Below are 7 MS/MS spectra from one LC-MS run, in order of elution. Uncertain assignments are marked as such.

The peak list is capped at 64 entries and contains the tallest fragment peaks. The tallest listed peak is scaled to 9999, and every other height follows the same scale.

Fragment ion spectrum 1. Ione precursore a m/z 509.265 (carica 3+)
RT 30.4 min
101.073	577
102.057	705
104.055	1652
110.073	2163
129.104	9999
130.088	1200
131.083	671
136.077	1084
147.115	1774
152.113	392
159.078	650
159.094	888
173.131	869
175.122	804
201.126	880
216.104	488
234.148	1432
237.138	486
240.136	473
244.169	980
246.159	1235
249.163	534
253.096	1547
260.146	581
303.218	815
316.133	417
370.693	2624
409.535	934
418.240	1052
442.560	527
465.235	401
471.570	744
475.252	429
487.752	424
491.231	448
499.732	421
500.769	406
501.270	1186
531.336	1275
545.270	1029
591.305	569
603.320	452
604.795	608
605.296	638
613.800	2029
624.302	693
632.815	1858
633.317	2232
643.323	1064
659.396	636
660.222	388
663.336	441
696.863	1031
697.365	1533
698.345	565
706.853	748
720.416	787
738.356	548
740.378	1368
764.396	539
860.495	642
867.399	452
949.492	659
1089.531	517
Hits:
1) LSVHN[Deamidated]GEEQLDRK	98%
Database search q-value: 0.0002 | Neutral mass: 1524.773 Da
Peaks accounted for:
147.115	y1
303.218	y2
152.113	y2++
531.336	y4
659.396	y5
487.752	y8++
1089.531	y9
545.270	y9++
613.800	y10++
409.535	y10+++
663.336	y11++
442.560	y11+++
706.853	y12++
471.570	y12+++
201.126	b2
738.356	b7
867.399	b8
129.104	y1-H2O
130.088	y1-NH3
604.795	y10-H2O++
173.131	a2
101.073	immonium Q
102.057	immonium E
110.073	immonium H
605.296	y10-H2O++ isotope

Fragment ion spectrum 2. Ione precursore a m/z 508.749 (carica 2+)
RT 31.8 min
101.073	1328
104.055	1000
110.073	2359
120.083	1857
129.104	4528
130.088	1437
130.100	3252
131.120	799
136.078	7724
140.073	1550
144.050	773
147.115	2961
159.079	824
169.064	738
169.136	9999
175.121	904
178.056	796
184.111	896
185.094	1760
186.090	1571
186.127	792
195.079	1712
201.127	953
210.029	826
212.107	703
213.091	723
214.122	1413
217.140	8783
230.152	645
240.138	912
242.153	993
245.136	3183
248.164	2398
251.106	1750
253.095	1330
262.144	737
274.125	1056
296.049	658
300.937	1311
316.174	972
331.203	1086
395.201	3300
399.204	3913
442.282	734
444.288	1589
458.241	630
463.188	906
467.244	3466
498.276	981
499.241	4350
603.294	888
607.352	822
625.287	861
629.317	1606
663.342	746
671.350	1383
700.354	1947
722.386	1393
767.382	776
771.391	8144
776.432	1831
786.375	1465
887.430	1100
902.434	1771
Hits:
1) QTDYLM[Oxidation]TK via the M+1 peak	99%
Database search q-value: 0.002 | Neutral mass: 1015.483 Da (M+1 peak)
Peaks accounted for:
147.115	y1
248.164	y2
395.201	y3
671.350	y5
786.375	y6
887.430	y7
129.104	y1-H2O
130.088	y1-NH3
230.152	y2-H2O
331.203	y3-CH4SO
444.288	y4-CH4SO
607.352	y5-CH4SO
722.386	y6-CH4SO
212.107	b2-H2O
213.091	b2-NH3
101.073	a1
499.241	parent-H2O++
104.055	immonium M
136.078	immonium Y

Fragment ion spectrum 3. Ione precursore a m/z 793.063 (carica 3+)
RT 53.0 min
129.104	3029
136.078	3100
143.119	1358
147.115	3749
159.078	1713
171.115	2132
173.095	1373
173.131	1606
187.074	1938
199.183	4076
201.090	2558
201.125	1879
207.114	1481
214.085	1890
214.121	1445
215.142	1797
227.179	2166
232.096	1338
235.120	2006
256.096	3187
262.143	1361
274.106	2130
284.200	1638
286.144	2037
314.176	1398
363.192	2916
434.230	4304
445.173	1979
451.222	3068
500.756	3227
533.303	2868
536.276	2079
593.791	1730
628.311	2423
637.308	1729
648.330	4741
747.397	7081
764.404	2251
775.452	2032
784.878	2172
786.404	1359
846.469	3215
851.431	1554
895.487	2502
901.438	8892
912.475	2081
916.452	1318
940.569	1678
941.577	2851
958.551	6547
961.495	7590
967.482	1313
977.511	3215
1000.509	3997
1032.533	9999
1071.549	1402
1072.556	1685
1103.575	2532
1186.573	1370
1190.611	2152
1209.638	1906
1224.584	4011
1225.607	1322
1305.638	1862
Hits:
1) AELKDASADVADSAADVVDVATDK via the M+1 peak	99%
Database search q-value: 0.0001 | Neutral mass: 2376.167 Da (M+1 peak)
Peaks accounted for:
147.115	y1
262.143	y2
363.192	y3
434.230	y4
533.303	y5
648.330	y6
747.397	y7
846.469	y8
961.495	y9
1032.533	y10
1103.575	y11
1190.611	y12
1305.638	y13
201.090	b2
314.176	b3
786.404	b8
901.438	b9
451.222	b9++
1000.509	b10
500.756	b10++
1071.549	b11
536.276	b11++
1186.573	b12
593.791	b12++
637.308	b13++
129.104	y1-H2O
173.095	a2
143.119	internal-VA-CO
159.078	internal-AS
171.115	internal-VA
187.074	internal-DA
256.096	internal-DAS-H2O
274.106	internal-DAS
286.144	internal-ADV
1072.556	b11 isotope

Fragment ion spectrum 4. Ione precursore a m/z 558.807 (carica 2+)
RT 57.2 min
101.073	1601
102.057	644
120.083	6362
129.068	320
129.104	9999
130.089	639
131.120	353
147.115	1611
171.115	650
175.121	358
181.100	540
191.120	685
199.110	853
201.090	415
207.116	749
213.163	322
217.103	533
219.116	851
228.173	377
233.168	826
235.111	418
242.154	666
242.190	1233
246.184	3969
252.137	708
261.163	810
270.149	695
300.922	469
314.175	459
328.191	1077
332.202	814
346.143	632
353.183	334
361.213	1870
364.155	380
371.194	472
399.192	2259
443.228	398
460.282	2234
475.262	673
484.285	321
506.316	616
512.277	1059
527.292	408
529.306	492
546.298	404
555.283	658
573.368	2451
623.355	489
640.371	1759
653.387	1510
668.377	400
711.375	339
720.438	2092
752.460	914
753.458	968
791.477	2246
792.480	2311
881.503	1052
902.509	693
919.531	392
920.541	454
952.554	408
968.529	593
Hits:
1) FSEVFFAIR via the M+1 peak	90%
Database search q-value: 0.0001 | Neutral mass: 1115.599 Da (M+1 peak)
Peaks accounted for:
175.121	y1
506.316	y4
653.387	y5
752.460	y6
881.503	y7
968.529	y8
235.111	b2
364.155	b3
217.103	b2-H2O
346.143	b3-H2O
207.116	a2
102.057	immonium E
120.083	immonium F
753.458	y6 isotope

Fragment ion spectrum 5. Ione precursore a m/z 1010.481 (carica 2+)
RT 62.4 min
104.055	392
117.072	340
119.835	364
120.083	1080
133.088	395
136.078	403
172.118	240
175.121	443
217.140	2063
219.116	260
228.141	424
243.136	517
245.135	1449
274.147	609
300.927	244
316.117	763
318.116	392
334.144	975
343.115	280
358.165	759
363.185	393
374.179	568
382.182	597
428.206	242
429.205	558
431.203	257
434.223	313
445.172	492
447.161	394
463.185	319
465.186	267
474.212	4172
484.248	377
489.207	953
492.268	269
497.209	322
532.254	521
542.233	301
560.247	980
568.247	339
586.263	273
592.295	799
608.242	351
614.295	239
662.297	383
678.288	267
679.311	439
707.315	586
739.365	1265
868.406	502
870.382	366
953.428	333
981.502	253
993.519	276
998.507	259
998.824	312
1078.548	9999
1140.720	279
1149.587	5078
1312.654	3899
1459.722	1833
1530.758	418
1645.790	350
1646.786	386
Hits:
1) MLEDAFYAPLEFGTAGMR via the M+1 peak	99%
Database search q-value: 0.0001 | Neutral mass: 2018.947 Da (M+1 peak)
Peaks accounted for:
175.121	y1
363.185	y3
434.223	y4
592.295	y6
739.365	y7
868.406	y8
981.502	y9
1078.548	y10
1149.587	y11
1312.654	y12
1459.722	y13
1530.758	y14
1645.790	y15
245.135	b2
374.179	b3
489.207	b4
560.247	b5
707.315	b6
870.382	b7
542.233	b5-H2O
217.140	a2
532.254	a5
219.116	internal-AF
243.136	internal-LE
316.117	internal-EDA
334.144	internal-DAF
358.165	internal-LED
382.182	internal-AFY
429.205	internal-LEDA
463.185	internal-EDAF
497.209	internal-DAFY
104.055	immonium M
120.083	immonium F
136.078	immonium Y
1646.786	y15 isotope

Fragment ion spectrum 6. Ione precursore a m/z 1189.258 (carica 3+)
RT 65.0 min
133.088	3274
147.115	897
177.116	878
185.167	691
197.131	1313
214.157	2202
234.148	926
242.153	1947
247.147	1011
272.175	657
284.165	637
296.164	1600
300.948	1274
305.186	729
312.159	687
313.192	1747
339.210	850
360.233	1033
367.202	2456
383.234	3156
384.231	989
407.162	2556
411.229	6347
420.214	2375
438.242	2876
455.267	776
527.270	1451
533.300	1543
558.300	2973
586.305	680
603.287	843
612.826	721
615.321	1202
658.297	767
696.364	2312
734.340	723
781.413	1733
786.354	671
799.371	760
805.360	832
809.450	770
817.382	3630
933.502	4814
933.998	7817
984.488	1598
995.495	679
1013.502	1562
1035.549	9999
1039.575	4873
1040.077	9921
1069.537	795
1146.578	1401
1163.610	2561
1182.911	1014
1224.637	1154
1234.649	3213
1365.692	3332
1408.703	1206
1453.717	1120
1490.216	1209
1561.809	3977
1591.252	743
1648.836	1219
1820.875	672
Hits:
1) QLAAAMYNSGIDIIYQAAGDTGN[Deamidated]GVFSEAKDIMK via the M+2 peak	45%
2) QLAAAMYN[Deamidated]SGIDIIYQAAGDTGNGVFSEAKDIMK via the M+2 peak	10%
Neutral mass: 3564.752 Da (M+2 peak)
Peaks accounted for, taking the likeliest candidate:
147.115	y1
1224.637	y11
612.826	y11++
242.153	b2
313.192	b3
384.231	b4
455.267	b5
586.305	b6
296.164	b3-NH3
367.202	b4-NH3
438.242	b5-NH3
214.157	a2
1182.911	parent-NH3+++

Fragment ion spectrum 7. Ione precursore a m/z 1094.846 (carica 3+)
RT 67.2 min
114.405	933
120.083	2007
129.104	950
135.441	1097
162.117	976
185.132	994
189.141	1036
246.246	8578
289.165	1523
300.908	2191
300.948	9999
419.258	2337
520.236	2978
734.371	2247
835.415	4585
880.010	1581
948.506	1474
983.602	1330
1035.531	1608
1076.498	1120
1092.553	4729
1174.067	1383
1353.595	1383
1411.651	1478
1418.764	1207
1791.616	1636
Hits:
1) GLDYYNHTIFEIMSDADGFGSLTTLC[Carbamidomethyl]AGGR via the M+1 peak	50%
2) GLDYYN[Deamidated]HTIFEIMSDADGFGSLTTLC[Carbamidomethyl]AGGR	40%
Deamidation and a 13C precursor both add about 1 Da.
Neutral mass: 3281.516 Da (M+1 peak)
Peaks accounted for, taking the likeliest candidate:
289.165	y3
520.236	y5
734.371	y7
835.415	y8
948.506	y9
1035.531	y10
1092.553	y11
1411.651	y14
1353.595	b11
120.083	immonium F

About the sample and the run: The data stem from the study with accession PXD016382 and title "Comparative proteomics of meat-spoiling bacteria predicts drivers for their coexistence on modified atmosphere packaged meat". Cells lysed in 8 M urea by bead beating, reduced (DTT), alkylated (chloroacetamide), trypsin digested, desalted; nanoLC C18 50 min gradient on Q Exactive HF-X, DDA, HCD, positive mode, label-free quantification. Sample conditions: material: bacterial cells; medium: meat simulation medium; time: exponential growth phase. The peptides come from proteins digested with trypsin. MS2 spectra: HCD, acquired on Q Exactive HF-X.